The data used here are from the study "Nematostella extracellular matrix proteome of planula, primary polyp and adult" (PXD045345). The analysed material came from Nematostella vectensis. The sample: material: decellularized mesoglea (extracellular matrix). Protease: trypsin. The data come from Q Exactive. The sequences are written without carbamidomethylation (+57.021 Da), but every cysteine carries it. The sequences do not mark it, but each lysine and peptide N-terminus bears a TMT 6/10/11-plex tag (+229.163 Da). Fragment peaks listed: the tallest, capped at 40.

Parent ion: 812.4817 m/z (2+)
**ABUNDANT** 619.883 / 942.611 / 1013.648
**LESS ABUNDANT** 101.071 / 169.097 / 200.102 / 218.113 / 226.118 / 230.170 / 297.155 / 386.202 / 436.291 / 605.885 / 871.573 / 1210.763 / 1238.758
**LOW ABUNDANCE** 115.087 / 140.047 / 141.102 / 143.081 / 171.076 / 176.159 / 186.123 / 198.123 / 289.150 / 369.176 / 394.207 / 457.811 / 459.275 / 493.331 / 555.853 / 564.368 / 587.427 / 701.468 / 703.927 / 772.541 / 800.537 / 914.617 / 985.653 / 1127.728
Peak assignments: imm(Q) (101.071); int AA-CO (115.087); int AP-CO (141.102); int AA (143.081); int AP (169.097); int PQ-CO (198.123); y2-H2O (200.102); y2 (218.113); int PQ (226.118); cleaved tag (230.170); y3 (289.150); int APQ (297.155); y4-NH3 (369.176); y4 (386.202); int APQP (394.207); b7²⁺ (555.853); b1 (587.427); b8²⁺ (619.883); b2 (701.468); b10²⁺ (703.927); a3 (772.541); b3 (800.537); b4 (871.573); a5 (914.617); b5 (942.611); a6 (985.653); b6 (1013.648); a8 (1210.763); b8 (1238.758)
Suggested sequence: KNVAAAPQPAQA 99%
PTMs: only the fixed ones
Precursor error: -1.3 ppm
Cleavages seen: 10 of 11
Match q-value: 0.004
Source protein: Ribosomal protein L37 (NEMVEDRAFT_v1g244518, A7SDI8)
Location: 89-100
Species: Nematostella vectensis
Stretches of unproven order: Q11-A12